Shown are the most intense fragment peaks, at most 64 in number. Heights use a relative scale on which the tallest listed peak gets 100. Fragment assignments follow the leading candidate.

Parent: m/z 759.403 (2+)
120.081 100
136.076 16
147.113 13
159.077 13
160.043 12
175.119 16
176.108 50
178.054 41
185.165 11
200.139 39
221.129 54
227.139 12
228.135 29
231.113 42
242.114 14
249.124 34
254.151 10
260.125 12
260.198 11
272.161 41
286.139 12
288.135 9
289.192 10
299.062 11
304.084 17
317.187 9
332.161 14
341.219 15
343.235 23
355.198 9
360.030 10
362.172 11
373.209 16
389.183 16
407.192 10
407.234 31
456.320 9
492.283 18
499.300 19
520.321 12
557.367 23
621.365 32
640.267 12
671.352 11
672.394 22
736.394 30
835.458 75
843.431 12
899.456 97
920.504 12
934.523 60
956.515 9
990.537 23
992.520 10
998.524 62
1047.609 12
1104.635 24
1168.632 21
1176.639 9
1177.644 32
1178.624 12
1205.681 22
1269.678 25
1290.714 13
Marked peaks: 120.081 = imm(F); 136.076 = imm(Y); 147.113 = y1; 159.077 = internal TG; 221.129 = a2; 231.113 = b2-H2O; 242.114 = internal TTG-H2O; 249.124 = b2; 254.151 = internal TGL-H2O; 260.125 = internal TTG; 260.198 = y2; 272.161 = internal TGL; 332.161 = b3-H2O; 343.235 = y3-CH4SO; 373.209 = internal TTGL; 389.183 = b4-H2O; 407.192 = b4; 407.234 = y3; 456.320 = y4-CH4SO; 520.321 = y4; 557.367 = y5-CH4SO; 621.365 = y5; 672.394 = y6-CH4SO; 736.394 = y6; 835.458 = y7-CH4SO; 899.456 = y7; 934.523 = y8-CH4SO; 998.524 = y8; 1047.609 = y9-CH4SO; 1104.635 = y10-CH4SO; 1168.632 = y10; 1205.681 = y11-CH4SO; 1269.678 = y11
Peptide matches:
- FTTGLVYDTLM(+15.99)LK (confidence 99%)
Mods: oxidation on M11
Monoisotopic mass: 1516.7847 Da
Intensity explained: 66%
Bond coverage: 11 of 12
Measured neutral mass: 1516.791 Da
Stretches of unproven order: F1-T2

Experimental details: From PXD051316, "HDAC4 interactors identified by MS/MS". Organism of origin: Homo sapiens. Conditions of this sample: strain: SK-LMS-1; material: cell lysate; genotype: HDAC4-GFP expression; treatment: HDAC4-GFP pull-down (GFP-Trap beads); extract: immunoprecipitate, in-gel trypsin digest; method: nano LC-MS/MS, Top20 data-dependent acquisition. The enzyme used for digestion was trypsin. Method used for fragmentation: HCD.